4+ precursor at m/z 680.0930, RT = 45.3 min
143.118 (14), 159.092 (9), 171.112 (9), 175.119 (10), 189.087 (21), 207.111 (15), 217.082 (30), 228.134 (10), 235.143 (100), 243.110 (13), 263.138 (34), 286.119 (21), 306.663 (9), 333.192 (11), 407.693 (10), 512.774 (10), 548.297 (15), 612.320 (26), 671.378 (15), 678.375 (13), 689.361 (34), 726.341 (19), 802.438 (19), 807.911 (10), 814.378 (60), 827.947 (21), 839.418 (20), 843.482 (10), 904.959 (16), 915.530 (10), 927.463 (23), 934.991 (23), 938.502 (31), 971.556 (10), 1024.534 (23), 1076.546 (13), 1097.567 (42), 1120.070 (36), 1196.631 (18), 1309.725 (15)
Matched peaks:
ion	m/z
y1+	175.12
y6+	612.32
y6++	306.66
y8+	814.38
y8++	407.69
y9+	927.46
y11+	1097.57
y12+	1196.63
y13+	1309.73
y18++	938.50
y21++	1120.07
b2+	263.14
a2+	235.14
internal-GL-CO	143.12
internal-GL	171.11
internal-SE-CO	189.09
internal-SE	217.08
Putative peptide: YVSESFETNTLHLVGLLSDGGVHSR 99%
Modified residues: none
Precursor mass error: -1.0 ppm
Intensity explained: 58%
Source protein: 2,3-bisphosphoglycerate-independent phosphoglycerate mutase 1 (PGM1, O04499)
Location: 117-141
Protein's organism: Arabidopsis thaliana
Order not fixed by the main ion series: Y1-V2, S3-E4, S5-E7, T8-H12, G15-L16, S18-D19, G20-S24

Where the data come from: The sample comes from Arabidopsis thaliana. The study asks how the disordered TPLATE complex subunits AtEH1 and AtEH2 drive biomolecular condensation during clathrin-mediated endocytosis in plants. Proximity labelling with AtEH1 fused to TurboID in Arabidopsis cell suspension cultures identified proximal proteins, compared against a large set of TurboID experiments with unrelated baits. The sample: strain: PSB-D; material: cell suspension culture. The proteins had been digested by trypsin. The experiment used Q Exactive as its mass spectrometer.